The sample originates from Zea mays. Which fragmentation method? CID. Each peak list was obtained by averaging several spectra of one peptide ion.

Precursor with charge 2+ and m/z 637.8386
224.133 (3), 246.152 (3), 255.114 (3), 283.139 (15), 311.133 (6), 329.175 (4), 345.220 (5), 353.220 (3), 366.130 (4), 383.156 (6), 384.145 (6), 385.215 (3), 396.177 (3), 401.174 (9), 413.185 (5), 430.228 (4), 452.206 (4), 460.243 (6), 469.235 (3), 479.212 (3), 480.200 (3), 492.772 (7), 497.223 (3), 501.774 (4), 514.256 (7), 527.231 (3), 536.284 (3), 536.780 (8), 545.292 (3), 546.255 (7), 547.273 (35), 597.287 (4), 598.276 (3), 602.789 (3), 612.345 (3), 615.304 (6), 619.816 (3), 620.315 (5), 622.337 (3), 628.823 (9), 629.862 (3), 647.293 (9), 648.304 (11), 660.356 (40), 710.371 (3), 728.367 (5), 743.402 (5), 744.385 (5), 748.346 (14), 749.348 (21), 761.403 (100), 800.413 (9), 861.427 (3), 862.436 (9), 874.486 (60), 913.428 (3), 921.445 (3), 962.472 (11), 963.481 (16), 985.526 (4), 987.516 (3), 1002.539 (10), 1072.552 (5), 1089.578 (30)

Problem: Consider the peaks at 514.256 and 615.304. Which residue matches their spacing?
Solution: That is a gap of 101.048, so it matches threonine (T) (residue mass 101.048).

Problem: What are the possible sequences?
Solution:
* GQSQLTISDVAR | 0.99

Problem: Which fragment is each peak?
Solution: 246.152 (y2) | 329.175 (internal SQL) | 345.220 (y3) | 383.156 (b4-H2O) | 384.145 (b4-NH3) | 401.174 (b4) | 430.228 (internal SQLT) | 460.243 (y4) | 492.772 (y9-H2O++) | 497.223 (b5-NH3) | 501.774 (y9++) | 514.256 (b5) | 536.284 (y10-H2O++) | 536.780 (y10-NH3++) | 545.292 (y10++) | 547.273 (y5) | 597.287 (b6-H2O) | 598.276 (b6-NH3) | 615.304 (b6) | 628.823 (p-H2O++) | 660.356 (y6) | 710.371 (b7-H2O) | 743.402 (y7-H2O) | 744.385 (y7-NH3) | 761.403 (y7) | 874.486 (y8) | 913.428 (b9-NH3) | 985.526 (y9-NH3) | 1002.539 (y9) | 1072.552 (y10-NH3) | 1089.578 (y10)

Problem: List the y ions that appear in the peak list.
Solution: y2, y3, y4, y5, y6, y7, y8, y9 and y10.

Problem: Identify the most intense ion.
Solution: m/z 761.403 = y7; the last 7 residues (TISDVAR), charge 1+.